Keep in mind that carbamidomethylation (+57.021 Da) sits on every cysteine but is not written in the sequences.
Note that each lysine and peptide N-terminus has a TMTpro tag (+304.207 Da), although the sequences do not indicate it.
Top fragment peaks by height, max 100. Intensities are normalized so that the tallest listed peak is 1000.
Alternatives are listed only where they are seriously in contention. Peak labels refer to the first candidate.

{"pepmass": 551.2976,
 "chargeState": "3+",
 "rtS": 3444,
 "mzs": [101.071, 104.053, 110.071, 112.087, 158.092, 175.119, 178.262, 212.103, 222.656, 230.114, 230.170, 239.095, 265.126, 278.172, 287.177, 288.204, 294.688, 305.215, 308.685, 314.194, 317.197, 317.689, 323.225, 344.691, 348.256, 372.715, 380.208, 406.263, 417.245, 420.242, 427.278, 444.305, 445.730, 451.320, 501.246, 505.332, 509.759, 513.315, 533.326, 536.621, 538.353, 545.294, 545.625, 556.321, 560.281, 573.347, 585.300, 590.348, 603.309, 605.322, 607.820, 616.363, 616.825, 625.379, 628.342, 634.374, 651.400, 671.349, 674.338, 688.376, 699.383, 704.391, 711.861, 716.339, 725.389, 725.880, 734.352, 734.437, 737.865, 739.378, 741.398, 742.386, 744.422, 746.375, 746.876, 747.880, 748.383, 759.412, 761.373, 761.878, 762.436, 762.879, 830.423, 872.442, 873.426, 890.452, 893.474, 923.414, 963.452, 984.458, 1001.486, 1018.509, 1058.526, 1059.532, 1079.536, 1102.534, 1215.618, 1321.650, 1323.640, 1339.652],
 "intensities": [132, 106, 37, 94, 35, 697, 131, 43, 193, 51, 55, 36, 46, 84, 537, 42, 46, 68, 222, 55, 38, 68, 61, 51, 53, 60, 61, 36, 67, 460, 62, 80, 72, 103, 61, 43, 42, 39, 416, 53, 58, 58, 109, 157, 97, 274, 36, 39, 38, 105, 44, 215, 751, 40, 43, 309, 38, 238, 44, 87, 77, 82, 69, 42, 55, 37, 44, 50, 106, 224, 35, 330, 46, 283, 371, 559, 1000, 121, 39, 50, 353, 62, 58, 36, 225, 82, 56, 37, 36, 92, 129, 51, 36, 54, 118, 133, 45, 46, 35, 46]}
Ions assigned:
* 175.12 = y1
* 444.31 = y3
* 222.66 = y3(2+)
* 573.35 = y4
* 287.18 = y4(2+)
* 688.38 = y5
* 344.69 = y5(2+)
* 759.41 = y6
* 380.21 = y6(2+)
* 890.45 = y7
* 445.73 = y7(2+)
* 1018.51 = y8
* 509.76 = y8(2+)
* 560.28 = y9(2+)
* 616.83 = y10(2+)
* 420.24 = b1
* 533.33 = b2
* 634.37 = b3
* 762.44 = b4
* 893.47 = b5
* 1079.54 = b7
* 158.09 = y1-NH3
* 314.19 = y2-NH3
* 427.28 = y3-NH3
* 556.32 = y4-NH3
* 278.17 = y4-H2O(2+)
* 671.35 = y5-NH3
* 741.40 = y6-H2O
* 742.39 = y6-NH3
* 872.44 = y7-H2O
* 873.43 = y7-NH3
* 1001.49 = y8-NH3
* 501.25 = y8-NH3(2+)
* 1102.53 = y9-NH3
* 1215.62 = y10-NH3
* 607.82 = y10-H2O(2+)
* 616.36 = b3-H2O
* 744.42 = b4-H2O
* 505.33 = a2
* 734.44 = a4
* 545.29 = precursor-H2O(3+)
* 545.63 = precursor-NH3(3+)
* 212.10 = internal-TQ-H2O
* 230.11 = internal-TQ
* 101.07 = imm. Q
* 104.05 = imm. M
* 112.09 = imm. R-NH3
* 305.22 = cleaved tag
Top hit: DLTQMADELRR (confident)
Formula: C62[13C]7H119N19[15N]2O23S; Calculated monoisotopic mass: 1650.8684 Da; Precursor mass error: +1.6 ppm; Backbone bonds with an ion: 9 of 10; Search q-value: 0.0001; From protein: N-alpha-acetyltransferase 10 (Naa10, Q9QY36); Position in protein: 150-160; Taxon: Mus musculus

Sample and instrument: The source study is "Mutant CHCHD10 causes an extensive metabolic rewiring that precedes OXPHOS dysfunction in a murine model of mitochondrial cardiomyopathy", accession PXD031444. The biological material was derived from Mus musculus. Experimental condition: material: heart. The sample was digested using trypsin. Spectra from Orbitrap Fusion Lumos, fragmentation method HCD.